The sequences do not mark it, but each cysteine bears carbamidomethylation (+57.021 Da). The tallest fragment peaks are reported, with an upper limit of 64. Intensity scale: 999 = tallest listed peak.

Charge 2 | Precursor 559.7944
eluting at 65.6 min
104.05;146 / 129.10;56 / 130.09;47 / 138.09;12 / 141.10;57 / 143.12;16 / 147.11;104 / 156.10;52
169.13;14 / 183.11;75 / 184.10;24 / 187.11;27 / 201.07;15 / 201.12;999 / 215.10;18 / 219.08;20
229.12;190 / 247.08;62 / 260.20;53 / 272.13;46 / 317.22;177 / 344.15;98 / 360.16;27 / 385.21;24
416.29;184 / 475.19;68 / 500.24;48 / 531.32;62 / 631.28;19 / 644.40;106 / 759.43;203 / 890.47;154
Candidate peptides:
- DLMDLDVGIK, 99%
Mods: none; Precursor error: +4.8 ppm; Intensity explained: 90%; Backbone bonds with an ion: 8 of 9; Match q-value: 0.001; From protein: Major outer sheath protein (TPE_2758, S5ZXI9); Observed mass: 1117.574 Da
Assignments: immonium M 104.05; y1-H2O+ 129.10; y1-NH3+ 130.09; y1+ 147.11; internal DV-CO 187.11; a2+ 201.12; internal DV 215.10; internal MD-CO 219.08; b2+ 229.12; internal MD 247.08; y2+ 260.20; internal DVG 272.13; y3+ 317.22; internal DLD 344.15; b3+ 360.16; internal LDVG 385.21; y4+ 416.29; b4+ 475.19; y5+ 531.32; y6+ 644.40; y7+ 759.43; y8+ 890.47

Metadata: Experimental condition: organism: Treponema sp. T19; material: cell pellet. Proteolysis was carried out with trypsin. Tandem mass spectra were obtained on Q Exactive.